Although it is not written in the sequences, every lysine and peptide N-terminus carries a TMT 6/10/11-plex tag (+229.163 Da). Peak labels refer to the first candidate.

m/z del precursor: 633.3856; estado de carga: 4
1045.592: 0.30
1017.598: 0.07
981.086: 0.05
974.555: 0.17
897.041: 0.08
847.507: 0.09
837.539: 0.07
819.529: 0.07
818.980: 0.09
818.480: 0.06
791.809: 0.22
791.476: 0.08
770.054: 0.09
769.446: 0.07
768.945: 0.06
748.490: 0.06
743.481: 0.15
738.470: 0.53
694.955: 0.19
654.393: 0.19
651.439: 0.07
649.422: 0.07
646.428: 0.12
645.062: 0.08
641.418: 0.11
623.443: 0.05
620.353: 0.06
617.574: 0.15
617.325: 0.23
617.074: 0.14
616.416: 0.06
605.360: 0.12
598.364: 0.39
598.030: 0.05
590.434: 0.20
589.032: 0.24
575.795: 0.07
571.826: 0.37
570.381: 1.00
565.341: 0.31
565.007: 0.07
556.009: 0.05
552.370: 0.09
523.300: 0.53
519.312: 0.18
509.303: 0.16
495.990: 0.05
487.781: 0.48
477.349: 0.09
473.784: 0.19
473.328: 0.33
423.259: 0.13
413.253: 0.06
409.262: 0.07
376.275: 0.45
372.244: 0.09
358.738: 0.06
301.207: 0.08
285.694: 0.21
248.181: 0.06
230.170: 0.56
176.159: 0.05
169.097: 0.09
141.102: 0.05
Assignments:
mz,ion
376.275,y1 +K
473.328,y2 +P
570.381,y3 +P
285.694,y3++
641.418,y4 +A
738.470,y5 +P
837.539,y6 +V
646.428,y8++ +PK
694.955,y9++ +P
743.481,y10++ +P
495.990,y10+++
358.738,b2++ +KE
423.259,b3++ +E
974.555,b4 +E
487.781,b4++
1045.592,b5 +A
523.300,b5++
571.826,b6++ +P
620.353,b7++ +P
847.507,b9++ +PK
565.341,b9+++
897.041,b10++ +V
598.364,b10+++
981.086,b12++ +PA
654.393,b12+++
552.370,y3-H2O
1017.598,a5
141.102,internal-AP-CO
169.097,internal-AP
649.422,internal-PPPK
651.439,internal-PPKV
748.490,internal-PPPKV
819.529,internal-PPKVPA
230.170,tag ion
Match: KEEEAPPPKVPAPPK (prob. 99%)
Formula: C106[13C]16H200N22[15N]4O30
Matched intensity: 70%
Bond coverage: 12 of 14
Protein: Titin (TTN, A0A5F5PKC5)
Location: 9272-9286

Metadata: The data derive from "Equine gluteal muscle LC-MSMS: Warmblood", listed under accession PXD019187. Species: Equus caballus. Snap-frozen gluteal muscle in RIPA buffer; FASP trypsin digest; C18 desalting; TMT10 labelling, pooled; OFFGEL fractionation into 12 fractions; EASY-nLC 1200 C18 nano-LC; Q Exactive HF-X, top 20 HCD. Sample conditions: strain: Warmblood; material: gluteus medius muscle; mixed groups: myofibrillar myopathy and control horses in one TMT10 set; extract: RIPA buffer protein extract, tryptic peptides. For digestion, trypsin was used.